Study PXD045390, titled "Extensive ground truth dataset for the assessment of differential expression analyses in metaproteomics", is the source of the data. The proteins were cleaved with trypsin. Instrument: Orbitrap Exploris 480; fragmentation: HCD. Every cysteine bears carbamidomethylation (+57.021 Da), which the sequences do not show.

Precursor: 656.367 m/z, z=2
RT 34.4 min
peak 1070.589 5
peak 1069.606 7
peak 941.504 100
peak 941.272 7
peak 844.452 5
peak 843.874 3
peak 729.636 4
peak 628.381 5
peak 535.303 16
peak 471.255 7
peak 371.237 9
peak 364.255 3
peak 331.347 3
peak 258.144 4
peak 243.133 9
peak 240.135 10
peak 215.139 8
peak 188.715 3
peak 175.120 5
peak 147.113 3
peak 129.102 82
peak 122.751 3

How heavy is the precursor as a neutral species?
The neutral mass is 1310.719 Da, from (m/z − 1.00728) × 2.

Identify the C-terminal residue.
Arginine, R.

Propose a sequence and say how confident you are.
LEKPSEKEPVR
How sure: 99%

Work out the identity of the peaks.
175.120 [y1] | 215.139 [a2] | 240.135 [EK-H2O internal] | 243.133 [b2] | 258.144 [EK internal] | 371.237 [y3] | 471.255 [b8^2] | 535.303 [y9^2] | 628.381 [y5] | 844.452 [y7] | 941.504 [b8] | 1069.606 [y9]

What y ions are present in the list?
y1, y3, y5, y7 and y9.

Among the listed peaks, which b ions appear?
b2 and b8.

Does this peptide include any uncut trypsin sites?
1 (after K7).